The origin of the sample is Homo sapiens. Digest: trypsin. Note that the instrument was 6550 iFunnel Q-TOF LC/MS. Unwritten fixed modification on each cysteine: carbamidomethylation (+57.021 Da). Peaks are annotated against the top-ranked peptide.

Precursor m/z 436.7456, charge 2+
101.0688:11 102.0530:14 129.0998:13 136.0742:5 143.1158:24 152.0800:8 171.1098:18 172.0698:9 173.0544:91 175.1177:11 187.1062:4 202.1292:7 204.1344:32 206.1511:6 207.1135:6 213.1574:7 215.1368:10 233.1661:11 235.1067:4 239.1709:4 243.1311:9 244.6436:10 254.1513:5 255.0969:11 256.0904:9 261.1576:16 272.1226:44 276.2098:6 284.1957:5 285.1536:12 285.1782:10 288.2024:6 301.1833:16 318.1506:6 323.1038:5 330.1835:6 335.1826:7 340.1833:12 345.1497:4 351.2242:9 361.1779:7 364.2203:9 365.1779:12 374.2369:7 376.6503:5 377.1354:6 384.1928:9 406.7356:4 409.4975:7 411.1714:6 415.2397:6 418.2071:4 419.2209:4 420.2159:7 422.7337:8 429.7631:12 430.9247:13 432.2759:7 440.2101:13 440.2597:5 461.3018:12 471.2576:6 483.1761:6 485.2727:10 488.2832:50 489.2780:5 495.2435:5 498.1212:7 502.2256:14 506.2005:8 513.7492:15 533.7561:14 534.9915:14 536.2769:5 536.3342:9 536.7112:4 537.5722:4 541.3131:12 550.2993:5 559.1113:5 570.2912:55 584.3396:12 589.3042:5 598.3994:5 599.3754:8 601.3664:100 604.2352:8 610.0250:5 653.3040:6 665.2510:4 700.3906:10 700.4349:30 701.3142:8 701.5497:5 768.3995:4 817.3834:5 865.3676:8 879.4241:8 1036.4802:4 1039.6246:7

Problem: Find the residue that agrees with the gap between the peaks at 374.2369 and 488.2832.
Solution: Measured gap 114.0463 versus residue mass 114.0429: a match to asparagine (N).

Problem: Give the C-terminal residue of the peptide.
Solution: It is lysine (K).

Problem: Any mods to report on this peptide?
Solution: Yes. Modification list: carbamylation on the N-terminus.

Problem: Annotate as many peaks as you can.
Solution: 204.13 [y2 +GK]; 374.24 [y4 +GL]; 488.28 [y5 +N]; 244.64 [y5²⁺]; 601.37 [y6 +L]; 301.18 [y6²⁺]; 700.43 [y7 +V]; 173.05 [b1 +(carb)-E]; 272.12 [b2 +V]; 129.10 [y1-H2O]; 187.11 [y2-NH3]; 471.26 [y5-NH3]; 584.34 [y6-NH3]; 285.15 [int. LNG]; 102.05 [immonium E]

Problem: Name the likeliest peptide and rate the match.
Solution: (carb)-EVLNGLGK, fairly high

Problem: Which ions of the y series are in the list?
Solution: y2, y4, y5, y6 and y7.